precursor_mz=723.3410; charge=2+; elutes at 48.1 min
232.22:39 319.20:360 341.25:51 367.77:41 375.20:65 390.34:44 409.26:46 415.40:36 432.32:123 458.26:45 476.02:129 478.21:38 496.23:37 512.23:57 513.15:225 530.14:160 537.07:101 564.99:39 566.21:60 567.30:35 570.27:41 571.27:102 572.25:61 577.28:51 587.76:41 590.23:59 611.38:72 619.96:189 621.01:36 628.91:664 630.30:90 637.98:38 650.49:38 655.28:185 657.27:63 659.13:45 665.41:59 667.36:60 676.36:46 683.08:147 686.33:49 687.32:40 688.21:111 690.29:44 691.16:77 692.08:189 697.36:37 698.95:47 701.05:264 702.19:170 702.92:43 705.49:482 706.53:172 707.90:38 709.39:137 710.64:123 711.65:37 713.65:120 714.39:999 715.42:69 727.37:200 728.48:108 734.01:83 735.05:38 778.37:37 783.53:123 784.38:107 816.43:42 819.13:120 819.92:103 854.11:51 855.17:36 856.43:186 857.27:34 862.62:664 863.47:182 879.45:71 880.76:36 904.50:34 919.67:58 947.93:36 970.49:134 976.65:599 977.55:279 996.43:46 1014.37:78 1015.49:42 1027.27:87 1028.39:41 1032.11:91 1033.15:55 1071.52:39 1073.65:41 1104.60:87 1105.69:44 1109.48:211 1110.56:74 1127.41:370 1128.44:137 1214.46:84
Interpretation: (ac)-M(ox)QGTNEPPTISGR (high, 99%)
PTMs: acetylation on the N-terminus and oxidation on M1
Theoretical neutral mass: 1444.6616 Da
Error: +4.0 ppm
Explained intensity: 36%
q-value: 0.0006
From protein: Uncharacterized protein (A0A8W8HLD2)
Protein positions: 1-13
Order taken from the database: Q2-G3, P8-T9, G12-R13
Annotated peaks: [(232.22, "y2"), (319.20, "y3"), (375.20, "b3"), (432.32, "y4"), (458.26, "b4-H2O"), (476.02, "b4"), (590.23, "b5"), (628.91, "y12++"), (630.30, "y6"), (709.39, "y7-H2O"), (714.39, "precursor-H2O++"), (727.37, "y7"), (728.48, "y7 isotope"), (816.43, "b7"), (856.43, "y8"), (857.27, "y8 isotope"), (970.49, "y9"), (996.43, "b9-H2O"), (1014.37, "b9"), (1015.49, "b9 isotope"), (1071.52, "y10"), (1109.48, "b10-H2O"), (1127.41, "b10"), (1214.46, "b11")]

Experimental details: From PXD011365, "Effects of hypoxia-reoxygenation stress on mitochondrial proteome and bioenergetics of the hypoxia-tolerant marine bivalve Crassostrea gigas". The sample was obtained from Magallana gigas. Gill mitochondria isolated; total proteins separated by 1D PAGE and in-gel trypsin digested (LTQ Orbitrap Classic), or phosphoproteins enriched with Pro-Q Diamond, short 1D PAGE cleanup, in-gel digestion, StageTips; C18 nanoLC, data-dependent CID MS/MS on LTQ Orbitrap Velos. Digestion was done with trypsin. The method of fragmentation was CID. Fragment tolerance: 0.5 m/z.